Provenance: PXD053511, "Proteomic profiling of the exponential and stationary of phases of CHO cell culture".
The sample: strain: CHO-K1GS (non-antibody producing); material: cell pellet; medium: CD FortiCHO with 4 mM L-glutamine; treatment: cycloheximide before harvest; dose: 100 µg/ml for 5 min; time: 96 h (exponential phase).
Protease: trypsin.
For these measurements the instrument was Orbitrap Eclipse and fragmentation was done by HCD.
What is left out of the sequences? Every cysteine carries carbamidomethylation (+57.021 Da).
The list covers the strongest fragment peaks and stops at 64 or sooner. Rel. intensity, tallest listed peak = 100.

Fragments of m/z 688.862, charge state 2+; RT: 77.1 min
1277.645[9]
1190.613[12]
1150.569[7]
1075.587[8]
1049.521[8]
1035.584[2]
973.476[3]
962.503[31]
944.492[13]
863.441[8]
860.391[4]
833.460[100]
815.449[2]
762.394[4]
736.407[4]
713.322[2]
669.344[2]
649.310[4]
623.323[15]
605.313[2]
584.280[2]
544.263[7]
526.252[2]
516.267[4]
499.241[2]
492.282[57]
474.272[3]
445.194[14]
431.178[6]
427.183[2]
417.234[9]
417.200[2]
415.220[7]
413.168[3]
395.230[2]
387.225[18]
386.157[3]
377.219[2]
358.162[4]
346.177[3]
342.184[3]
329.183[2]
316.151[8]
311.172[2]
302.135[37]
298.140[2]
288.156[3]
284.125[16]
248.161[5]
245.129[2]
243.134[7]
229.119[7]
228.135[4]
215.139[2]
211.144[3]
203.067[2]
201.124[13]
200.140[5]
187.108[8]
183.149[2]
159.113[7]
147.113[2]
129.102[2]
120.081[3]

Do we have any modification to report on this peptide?
Modifications to report: none.

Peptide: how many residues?
The peptide has 12 residues.

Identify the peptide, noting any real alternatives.
VSDIEPIMPFTK (0.99)

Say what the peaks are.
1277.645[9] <y11>
1190.613[12] <y10>
1150.569[7] <unassigned>
1075.587[8] <y9>
1049.521[8] <unassigned>
1035.584[2] <unassigned>
973.476[3] <unassigned>
962.503[31] <y8>
944.492[13] <y8-H2O>
863.441[8] <unassigned>
860.391[4] <unassigned>
833.460[100] <y7>
815.449[2] <y7-H2O>
762.394[4] <unassigned>
736.407[4] <y6>
713.322[2] <unassigned>
669.344[2] <unassigned>
649.310[4] <unassigned>
623.323[15] <y5>
605.313[2] <y5-H2O>
584.280[2] <unassigned>
544.263[7] <b5>
526.252[2] <b5-H2O>
516.267[4] <a5>
499.241[2] <unassigned>
492.282[57] <y4>
474.272[3] <y4-H2O>
445.194[14] <int(SDIE)>
431.178[6] <unassigned>
427.183[2] <unassigned>
417.234[9] <y7++>
417.200[2] <unassigned>
415.220[7] <b4>
413.168[3] <unassigned>
395.230[2] <y3>
387.225[18] <a4>
386.157[3] <unassigned>
377.219[2] <y3-H2O>
358.162[4] <int(DIE)>
346.177[3] <int(PFT)>
342.184[3] <int(PIM)>
329.183[2] <unassigned>
316.151[8] <int(SDI)>
311.172[2] <unassigned>
302.135[37] <b3>
298.140[2] <int(SDI-H2O)>
288.156[3] <unassigned>
284.125[16] <b3-H2O>
248.161[5] <y2>
245.129[2] <int(PF)>
243.134[7] <int(IE)>
229.119[7] <int(DI)>
228.135[4] <unassigned>
215.139[2] <int(IE-CO)>
211.144[3] <int(PI)>
203.067[2] <int(SD)>
201.124[13] <int(DI-CO)>
200.140[5] <unassigned>
187.108[8] <b2>
183.149[2] <int(PI-CO)>
159.113[7] <a2>
147.113[2] <y1>
129.102[2] <y1-H2O>
120.081[3] <imm. F>

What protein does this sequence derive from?
Presequence protease, mitochondrial (H671_3g9259, A0A061IG89), residues 562 to 573 (shared; other genes: 1).

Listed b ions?
b2, b3, b4 and b5.

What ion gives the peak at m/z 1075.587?
The ion at m/z 1075.587 is y9, corresponding to the last 9 residues (IEPIMPFTK), charge 1+.

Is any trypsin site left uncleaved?
Zero.